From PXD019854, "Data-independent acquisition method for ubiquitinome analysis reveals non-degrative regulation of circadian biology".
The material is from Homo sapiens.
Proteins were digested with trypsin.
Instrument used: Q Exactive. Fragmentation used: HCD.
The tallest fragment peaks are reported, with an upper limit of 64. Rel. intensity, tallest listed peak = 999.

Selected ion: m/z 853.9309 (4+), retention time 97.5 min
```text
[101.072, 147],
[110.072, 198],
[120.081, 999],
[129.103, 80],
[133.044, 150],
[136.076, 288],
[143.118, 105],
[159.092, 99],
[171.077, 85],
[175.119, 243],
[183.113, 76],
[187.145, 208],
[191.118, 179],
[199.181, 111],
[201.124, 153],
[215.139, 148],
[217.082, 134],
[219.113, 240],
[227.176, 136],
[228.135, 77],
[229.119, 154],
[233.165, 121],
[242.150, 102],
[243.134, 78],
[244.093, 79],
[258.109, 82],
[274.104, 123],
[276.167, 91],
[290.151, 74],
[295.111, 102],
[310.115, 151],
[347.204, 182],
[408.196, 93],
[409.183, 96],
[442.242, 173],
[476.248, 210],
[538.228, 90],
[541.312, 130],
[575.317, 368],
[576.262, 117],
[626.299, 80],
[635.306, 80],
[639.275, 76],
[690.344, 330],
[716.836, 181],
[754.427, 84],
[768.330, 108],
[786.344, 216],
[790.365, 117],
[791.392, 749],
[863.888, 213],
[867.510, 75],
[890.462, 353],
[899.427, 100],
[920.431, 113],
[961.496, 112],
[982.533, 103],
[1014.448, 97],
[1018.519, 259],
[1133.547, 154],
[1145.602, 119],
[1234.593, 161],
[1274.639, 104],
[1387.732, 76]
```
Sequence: FAAQAAHQGTASQYFM[Oxidation]LLLLTDGAVTDVEATR (high, 99%)
Modifications: oxidation on M16
Theoretical neutral mass: 3411.6769 Da
Cleavages seen: 19 of 31
Protein match: Copine-1 (CPNE1, Q99829)
Residues: 401-432
Organism: Homo sapiens
Labelled peaks: 101.07 (imm(Q)); 110.07 (imm(H)); 120.08 (imm(F)); 136.08 (imm(Y)); 175.12 (y1); 183.11 (internal VT-H2O); 187.15 (internal LT-CO); 191.12 (a2); 199.18 (internal LL-CO); 201.12 (internal VT); 215.14 (internal LT); 217.08 (internal TD); 219.11 (b2); 227.18 (internal LL); 228.14 (internal GAV); 229.12 (internal VE); 244.09 (internal DGA); 274.10 (internal TDG); 276.17 (y2); 290.15 (b3); 295.11 (internal FM[Oxidation]); 347.20 (y3); 408.20 (internal FM[Oxidation]L); 476.25 (y4); 575.32 (y5); 626.30 (b13-H2O 2+); 635.31 (b13 2+); 690.34 (y6); 716.84 (b14 2+); 790.37 (b15 2+); 791.39 (y7); 863.89 (b16 2+); 890.46 (y8); 920.43 (b17 2+); 961.50 (y9); 1018.52 (y10); 1133.55 (y11); 1234.59 (y12)